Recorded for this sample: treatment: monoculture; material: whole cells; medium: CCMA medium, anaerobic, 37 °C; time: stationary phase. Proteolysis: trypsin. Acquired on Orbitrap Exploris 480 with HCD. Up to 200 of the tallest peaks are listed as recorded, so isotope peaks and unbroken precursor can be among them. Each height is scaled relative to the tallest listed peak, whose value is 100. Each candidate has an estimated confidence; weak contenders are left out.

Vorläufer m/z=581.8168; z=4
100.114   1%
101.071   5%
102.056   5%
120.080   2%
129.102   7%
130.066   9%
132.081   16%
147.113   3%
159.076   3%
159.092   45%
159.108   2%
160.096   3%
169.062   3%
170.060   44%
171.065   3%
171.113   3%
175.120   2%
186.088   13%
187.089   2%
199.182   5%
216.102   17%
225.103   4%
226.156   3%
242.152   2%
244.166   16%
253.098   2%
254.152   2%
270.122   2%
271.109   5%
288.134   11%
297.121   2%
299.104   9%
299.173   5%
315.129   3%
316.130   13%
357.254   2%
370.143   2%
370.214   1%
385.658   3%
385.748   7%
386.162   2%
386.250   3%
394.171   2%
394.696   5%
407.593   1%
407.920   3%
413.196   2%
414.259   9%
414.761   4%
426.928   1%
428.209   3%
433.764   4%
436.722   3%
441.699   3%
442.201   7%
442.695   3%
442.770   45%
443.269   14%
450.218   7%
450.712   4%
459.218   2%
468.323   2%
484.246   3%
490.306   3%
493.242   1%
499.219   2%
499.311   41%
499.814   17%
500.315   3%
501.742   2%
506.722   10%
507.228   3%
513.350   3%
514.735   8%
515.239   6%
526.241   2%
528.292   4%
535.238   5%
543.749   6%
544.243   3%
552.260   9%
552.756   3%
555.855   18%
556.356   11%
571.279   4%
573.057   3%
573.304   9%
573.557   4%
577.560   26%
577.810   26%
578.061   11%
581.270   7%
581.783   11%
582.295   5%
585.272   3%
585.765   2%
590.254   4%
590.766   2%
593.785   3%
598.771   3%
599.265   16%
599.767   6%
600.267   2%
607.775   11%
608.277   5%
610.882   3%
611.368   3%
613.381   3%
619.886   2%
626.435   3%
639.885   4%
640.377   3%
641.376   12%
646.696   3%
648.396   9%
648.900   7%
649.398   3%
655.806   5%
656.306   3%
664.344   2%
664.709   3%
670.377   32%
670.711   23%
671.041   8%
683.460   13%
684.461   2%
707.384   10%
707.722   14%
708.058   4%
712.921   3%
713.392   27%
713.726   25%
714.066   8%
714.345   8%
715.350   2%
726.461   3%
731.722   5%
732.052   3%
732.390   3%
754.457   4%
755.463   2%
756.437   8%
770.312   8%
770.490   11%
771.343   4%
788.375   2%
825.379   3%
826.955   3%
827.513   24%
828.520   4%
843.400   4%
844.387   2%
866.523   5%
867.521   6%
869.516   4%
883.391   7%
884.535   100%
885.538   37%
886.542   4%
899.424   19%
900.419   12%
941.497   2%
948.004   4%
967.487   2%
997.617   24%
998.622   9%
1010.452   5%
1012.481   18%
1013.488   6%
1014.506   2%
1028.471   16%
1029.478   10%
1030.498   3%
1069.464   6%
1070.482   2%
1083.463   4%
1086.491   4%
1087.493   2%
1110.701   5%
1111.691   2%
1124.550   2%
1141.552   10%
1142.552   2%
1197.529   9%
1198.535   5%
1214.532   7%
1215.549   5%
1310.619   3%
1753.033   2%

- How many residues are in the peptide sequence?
  Peptide length = 21 residues.

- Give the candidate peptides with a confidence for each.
  WEAERDLEGQLLGGSGLRIPK
Posterior probability: 0.99
Other candidates: none in contention

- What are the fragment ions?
  101.071  Imm-Q
102.056  Imm-E
129.102  y1-18
147.113  y1
159.092  Imm-W
160.096  Imm-W M+1
171.113  internal-LG
186.088  internal-GQ
226.156  y2-18
242.152  internal-QL
244.166  y2
288.134  a2
297.121  internal-EGQ-18
299.173  internal-GQL
315.129  internal-EGQ
316.130  b2
357.254  y3
385.658  b6-17^2
385.748  y7^2
386.162  b6-17^2 M+1
386.250  y7^2 M+1
394.171  b6^2
414.259  y8^2
414.761  y8^2 M+1
433.764  y9-18^2
442.201  b7-17^2
442.770  y9^2
443.269  y9^2 M+1
450.712  b7^2
490.306  y10-18^2
499.311  y10^2
499.814  y10^2 M+1
500.315  y10^2 M+2
506.722  b8-17^2
507.228  b8-17^2 M+1
513.350  y4
535.238  b9-17^2
543.749  b9^2
555.855  y11^2
556.356  y11^2 M+1
577.560  prec-17^4
577.810  prec-17^4 M+1
578.061  prec-17^4 M+2
598.771  b10-18^2
599.265  b10-17^2
599.767  b10-17^2 M+1
600.267  b10-17^2 M+2
607.775  b10^2
608.277  b10^2 M+1
610.882  y12-18^2
611.368  y12-17^2
619.886  y12^2
626.435  y5
639.885  y13-17^2
646.696  y18^3
648.396  y13^2
648.900  y13^2 M+1
649.398  y13^2 M+2
655.806  b11-17^2
656.306  b11-17^2 M+1
670.377  y19^3
670.711  y19^3 M+1
671.041  y19^3 M+2
683.460  y6
684.461  y6 M+1
712.921  y14^2
713.392  y20^3
713.726  y20^3 M+1
714.066  y20^3 M+2
770.312  b6-17
770.490  y7
827.513  y8
828.520  y8 M+1
866.523  y9-18
883.391  b7-17
884.535  y9
885.538  y9 M+1
886.542  y9 M+2
997.617  y10
998.622  y10 M+1
1069.464  b9-17
1086.491  b9
1087.493  b9 M+1
1110.701  y11
1197.529  b10-17
1198.535  b10-17 M+1
1214.532  b10
1310.619  b11-17

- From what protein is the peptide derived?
  5-formaminoimidazole-4-carboxamide-1-(beta)-D-ribofuranosyl 5'-monophosphate synthetase (purP, Q6LXH8, Methanococcus maripaludis), residues 121 to 141.

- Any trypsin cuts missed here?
  The chain stayed uncut after R5 and R18, which makes 2.